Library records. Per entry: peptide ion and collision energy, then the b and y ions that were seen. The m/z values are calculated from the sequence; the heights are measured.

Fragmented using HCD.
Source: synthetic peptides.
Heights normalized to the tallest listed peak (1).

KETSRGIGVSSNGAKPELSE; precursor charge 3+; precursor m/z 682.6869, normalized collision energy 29
148.060 1.000 = y1
235.092 0.124 = y2
348.177 0.011 = y3
386.719 0.012 = b7++
415.230 0.014 = b8++
464.764 0.033 = b9++
508.280 0.025 = b10++
551.796 0.024 = b11++
574.272 0.066 = y5
608.818 0.034 = b12++
637.815 0.019 = y13++
672.847 0.061 = b14++
702.367 0.024 = y6
736.894 0.037 = b15++
773.404 0.021 = y7
830.425 0.033 = y8
844.434 0.017 = y17++
849.942 0.023 = b17++
894.958 0.050 = y18++
906.484 0.035 = b18++
944.468 0.021 = y9
959.479 0.067 = y19++
1031.500 0.025 = y10
1118.532 0.027 = y11

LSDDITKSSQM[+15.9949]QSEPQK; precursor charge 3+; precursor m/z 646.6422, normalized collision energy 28
147.113 0.055 = y1
201.123 0.138 = b2
316.150 0.027 = b3
372.224 0.093 = y3
431.177 0.061 = b4
432.200 0.018 = y7++
544.261 0.032 = b5
583.261 0.025 = y10++
588.299 0.031 = y5
647.309 1.000 = y11++
697.833 0.220 = y12++
716.357 0.028 = y6
754.375 0.087 = y13++
811.888 0.118 = y14++
869.402 0.342 = y15++
912.918 0.371 = y16++

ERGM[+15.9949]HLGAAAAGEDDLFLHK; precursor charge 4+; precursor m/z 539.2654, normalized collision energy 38
147.113 0.146 = y1
272.666 0.023 = y4++
284.172 0.491 = y2
286.151 0.011 = b2
314.137 0.167 = b5++
329.208 0.031 = y5++
370.679 0.120 = b6++
386.721 0.036 = y6++
397.256 0.218 = y3
399.190 0.316 = b7++
434.708 0.724 = b8++
444.235 0.039 = y7++
470.227 1.000 = b9++
490.208 0.059 = b4
505.745 0.672 = b10++
537.267 0.029 = y9++
541.264 0.197 = b11++
544.324 0.352 = y4
569.775 0.155 = b12++
572.785 0.028 = y10++
608.304 0.015 = y11++
627.267 0.260 = b5
634.296 0.044 = b13++
657.408 0.132 = y5
691.810 0.031 = b14++
749.323 0.093 = b15++
772.435 0.093 = y6
797.372 0.030 = b7
868.409 0.021 = b8
887.462 0.125 = y7
939.447 0.030 = b9
1010.484 0.025 = b10
1016.505 0.021 = y8
1073.526 0.072 = y9
1081.521 0.014 = b11
1144.563 0.034 = y10
1215.600 0.012 = y11

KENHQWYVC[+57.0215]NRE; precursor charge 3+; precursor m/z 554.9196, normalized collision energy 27
148.060 0.048 = y1
255.127 0.055 = b4++
258.145 0.009 = b2
289.621 0.046 = y4++
304.162 0.020 = y2
319.156 0.249 = b5++
339.155 0.102 = y5++
372.188 0.010 = b3
412.196 0.428 = b6++
418.204 0.132 = y3
420.687 0.063 = y6++
493.728 0.561 = b7++
509.247 0.310 = b4
513.727 0.051 = y7++
543.262 0.263 = b8++
577.756 0.044 = y8++
578.235 1.000 = y4
623.277 0.018 = b9++
637.305 0.243 = b5
646.285 0.073 = y9++
677.304 0.960 = y5
703.307 0.078 = y10++
767.828 0.187 = y11++
823.385 0.098 = b6
840.367 0.684 = y6
986.448 0.076 = b7
1026.446 0.206 = y7
1085.516 0.017 = b8
1154.505 0.029 = y8

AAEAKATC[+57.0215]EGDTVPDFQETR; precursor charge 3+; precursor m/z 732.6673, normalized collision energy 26
143.081 0.030 = b2
175.119 0.004 = y1
272.124 0.028 = b3
276.167 0.017 = y2
343.161 0.025 = b4
405.209 0.010 = y3
446.712 0.398 = y7++
466.711 0.004 = b9++
471.256 0.016 = b5
495.221 0.006 = b10++
496.246 0.023 = y8++
533.268 0.015 = y4
542.293 0.023 = b6
552.735 0.051 = b11++
603.259 0.246 = b12++
643.341 0.035 = b7
652.793 0.016 = b13++
680.336 0.070 = y5
795.363 0.035 = y6
803.372 0.020 = b8
863.373 0.005 = y15++
892.416 1.000 = y7
932.414 0.032 = b9
989.436 0.015 = b10
991.484 0.029 = y8
1027.460 0.012 = y18++
1092.532 0.016 = y9
1104.463 0.036 = b11
1205.510 0.064 = b12
1304.579 0.065 = b13

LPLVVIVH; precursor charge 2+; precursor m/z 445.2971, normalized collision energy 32
156.077 1.000 = y1
211.144 0.693 = b2
255.145 0.465 = y2
324.228 0.073 = b3
340.229 0.015 = y6++
368.229 0.210 = y3
388.755 0.916 = y7++
423.297 0.057 = b4
467.298 0.362 = y4
522.365 0.279 = b5
566.366 0.709 = y5
635.449 0.019 = b6
679.450 0.437 = y6
776.503 0.131 = y7

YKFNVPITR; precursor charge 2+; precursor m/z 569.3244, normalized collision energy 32
175.119 0.057 = y1
243.655 0.002 = y4++
276.167 0.027 = y2
292.166 0.256 = b2
389.251 0.012 = y3
439.234 0.111 = b3
486.303 0.529 = y4
487.793 0.278 = y8++
553.277 0.014 = b4
585.372 0.118 = y5
652.345 0.038 = b5
699.415 0.348 = y6
749.398 0.002 = b6
846.483 1.000 = y7
862.482 0.002 = b7
963.530 0.002 = b8
974.578 0.016 = y8